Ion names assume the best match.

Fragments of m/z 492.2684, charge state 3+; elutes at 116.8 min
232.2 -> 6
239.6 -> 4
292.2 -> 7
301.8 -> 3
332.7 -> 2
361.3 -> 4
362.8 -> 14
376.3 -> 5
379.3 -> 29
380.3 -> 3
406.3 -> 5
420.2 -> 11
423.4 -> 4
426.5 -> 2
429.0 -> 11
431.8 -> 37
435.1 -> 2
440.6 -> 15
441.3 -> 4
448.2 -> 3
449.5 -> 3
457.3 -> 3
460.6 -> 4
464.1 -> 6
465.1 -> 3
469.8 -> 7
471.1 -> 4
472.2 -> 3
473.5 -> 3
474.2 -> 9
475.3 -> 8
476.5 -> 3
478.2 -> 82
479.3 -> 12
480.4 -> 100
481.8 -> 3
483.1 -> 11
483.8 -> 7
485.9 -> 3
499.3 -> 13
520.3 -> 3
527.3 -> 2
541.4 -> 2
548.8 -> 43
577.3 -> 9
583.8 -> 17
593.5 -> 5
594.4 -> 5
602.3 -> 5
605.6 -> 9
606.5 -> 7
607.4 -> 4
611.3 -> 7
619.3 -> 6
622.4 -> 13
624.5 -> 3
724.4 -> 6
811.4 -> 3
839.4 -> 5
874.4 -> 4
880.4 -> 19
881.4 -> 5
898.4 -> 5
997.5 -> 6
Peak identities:
ion	m/z
y9-H2O++	480.4
y4+	478.2
b11++	548.8
y3+	379.3
b9-H2O+	880.4
b9-H2O++	440.6
b7++	362.8
b12++	622.4
b10++	499.3
y4+ isotope	479.3
y5+	577.3
b6+	611.3
b7+	724.4
y2+	232.2
b10+	997.5
b9-H2O+ isotope	881.4
y7++	376.3
b9+	898.4
b8+	811.4
y3+ isotope	380.3
ID: TPDSPILSSVVFGR (confidence 0.99)
Molecular formula: C66H107N17O21 | Precursor mass error: +0.4 ppm | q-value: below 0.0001 | Measured neutral mass: 1473.783 Da

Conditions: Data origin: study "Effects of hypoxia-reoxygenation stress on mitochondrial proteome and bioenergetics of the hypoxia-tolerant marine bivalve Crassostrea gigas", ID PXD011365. The sample analysed here came from Magallana gigas. Recorded for this sample: material: gill mitochondria; extract: phosphoprotein-enriched mitochondrial proteins. Digested with trypsin. For these spectra the fragmentation method was CID. Fragment masses are of low resolution, good to about 0.5 m/z.